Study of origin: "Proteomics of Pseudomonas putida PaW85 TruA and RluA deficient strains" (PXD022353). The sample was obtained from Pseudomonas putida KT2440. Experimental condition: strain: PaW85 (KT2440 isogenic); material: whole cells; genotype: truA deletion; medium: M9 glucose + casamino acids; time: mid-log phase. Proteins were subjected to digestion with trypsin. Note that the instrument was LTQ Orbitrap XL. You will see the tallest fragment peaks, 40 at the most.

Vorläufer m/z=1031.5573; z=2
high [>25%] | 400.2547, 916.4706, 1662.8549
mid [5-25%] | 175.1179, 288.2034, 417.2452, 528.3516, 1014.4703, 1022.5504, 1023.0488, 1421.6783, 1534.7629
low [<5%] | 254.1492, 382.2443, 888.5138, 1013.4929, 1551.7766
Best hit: GNDQVRFELGAYALKPGVK (low)
Precursor neutral mass: 2061.100 Da
What each peak is:
int. PGV	254.1492
y4-H2O	382.2443
y4	400.2547
y5	528.3516
y16 2+	888.5138
precursor-H2O 2+	1022.5504
precursor-NH3 2+	1023.0488
b13	1421.6783
b14	1534.7629
b15	1662.8549